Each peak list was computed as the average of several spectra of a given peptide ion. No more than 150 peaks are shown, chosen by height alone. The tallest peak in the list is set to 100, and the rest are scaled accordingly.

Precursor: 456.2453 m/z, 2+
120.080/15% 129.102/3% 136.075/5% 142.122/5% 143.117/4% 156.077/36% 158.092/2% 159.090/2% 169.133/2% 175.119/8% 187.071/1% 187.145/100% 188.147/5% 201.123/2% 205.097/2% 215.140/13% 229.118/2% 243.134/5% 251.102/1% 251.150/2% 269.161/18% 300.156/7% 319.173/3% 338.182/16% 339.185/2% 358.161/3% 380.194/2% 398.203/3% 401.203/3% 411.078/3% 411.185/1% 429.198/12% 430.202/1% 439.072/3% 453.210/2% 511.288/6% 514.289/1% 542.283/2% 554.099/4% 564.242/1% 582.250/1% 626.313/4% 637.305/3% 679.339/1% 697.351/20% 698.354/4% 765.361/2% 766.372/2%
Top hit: TIADLELH
Est. probability: 0.99
Modifications: none
Molecular formula: C40H66N10O14
Calculated monoisotopic mass: 910.4760 Da
Backbone bonds with an ion: 6 of 7
Protein match: Desmoplakin (DSP, P15924)
Protein's organism: Homo sapiens
Fragment matches: 156.077: y1+, 269.161: y2+, 398.203: y3+, 511.288: y4+, 626.313: y5+, 697.351: y6+, 215.140: b2+, 401.203: b4+, 514.289: b5+, 251.150: y2-H2O+, 380.194: y3-H2O+, 679.339: y6-H2O+, 187.145: a2+, 187.071: int AD, 201.123: int DL-CO, 229.118: int DL, 243.134: int LE, 300.156: int IAD, 358.161: int DLE, 429.198: int ADLE, 188.147: a2+ isotope, 430.202: int ADLE isotope, 698.354: y6+ isotope

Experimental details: organism=Homo sapiens. How were the ions fragmented? By HCD.